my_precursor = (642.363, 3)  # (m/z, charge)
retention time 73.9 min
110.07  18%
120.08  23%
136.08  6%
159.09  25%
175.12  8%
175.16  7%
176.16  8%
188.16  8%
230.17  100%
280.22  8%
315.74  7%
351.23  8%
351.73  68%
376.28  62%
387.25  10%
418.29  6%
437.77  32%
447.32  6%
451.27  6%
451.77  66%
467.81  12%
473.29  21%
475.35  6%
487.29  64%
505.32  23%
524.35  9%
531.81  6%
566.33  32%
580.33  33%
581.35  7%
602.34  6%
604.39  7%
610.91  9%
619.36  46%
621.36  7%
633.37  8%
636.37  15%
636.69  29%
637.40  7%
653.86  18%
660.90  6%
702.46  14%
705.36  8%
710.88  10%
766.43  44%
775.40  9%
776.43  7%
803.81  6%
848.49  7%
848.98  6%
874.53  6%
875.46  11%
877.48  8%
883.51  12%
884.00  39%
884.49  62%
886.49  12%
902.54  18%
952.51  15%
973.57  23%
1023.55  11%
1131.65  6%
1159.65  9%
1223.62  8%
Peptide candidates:
  (+229.16)-K(+229.16)DAEAWFNEK(+229.16) (firm)
Modifications: a TMT 6/10/11-plex tag on the N-terminus, a TMT 6/10/11-plex tag on K1 and a TMT 6/10/11-plex tag on K10
Chemical formula: C80[13C]12H140N17[15N]3O24
Calculated mass: 1924.0663 Da
Matched intensity: 62%
Protein's organism: Homo sapiens
Neutral mass: 1924.067 Da
Order not fixed by the main ion series: K1-D2
Assigned peaks: 120.08 (imm. F) | 159.09 (imm. W) | 230.17 (cleaved tag) | 351.73 (b2++) | 376.28 (y1+) | 387.25 (b3++) | 451.77 (b4++) | 487.29 (b5++) | 505.32 (y2+) | 580.33 (b6++) | 602.34 (y3-NH3+) | 619.36 (y3+) | 636.69 (precursor-NH3+++) | 653.86 (b7++) | 702.46 (b2+) | 710.88 (b8++) | 766.43 (y4+) | 775.40 (b9++) | 874.53 (a4+) | 902.54 (b4+) | 952.51 (y5+) | 973.57 (b5+) | 1023.55 (y6+) | 1131.65 (a6+) | 1159.65 (b6+) | 1223.62 (y8+)

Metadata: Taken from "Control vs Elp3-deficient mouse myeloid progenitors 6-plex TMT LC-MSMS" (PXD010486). The sample under study is from Mus musculus. The study asks how loss of the tRNA-modifying Elongator subunit Elp3 changes the proteome of mouse bone marrow myeloid progenitors. Three pooled control (Elp3fl/fl) and three Elp3-deficient (Elp3fl/fl vav-iCre) samples were labelled with TMT 6-plex, combined and analysed together. FACS-sorted Lin- Sca1- Kit+ cells; RIPA lysis, methanol-chloroform precipitation, TCEP/iodoacetamide, trypsin; TMT 6-plex labelling, offline C18 reversed-phase fractionation into 10 pools; nanoLC C18, Q Exactive Plus, top-20 DDA HCD. Sample details: material: bone marrow myeloid progenitor cells (Lineage- Sca1- Kit+); genotypes mixed: control (Elp3 floxed) and Elp3-deficient (Elp3 floxed vav-iCre), 3 each. The protease here was trypsin.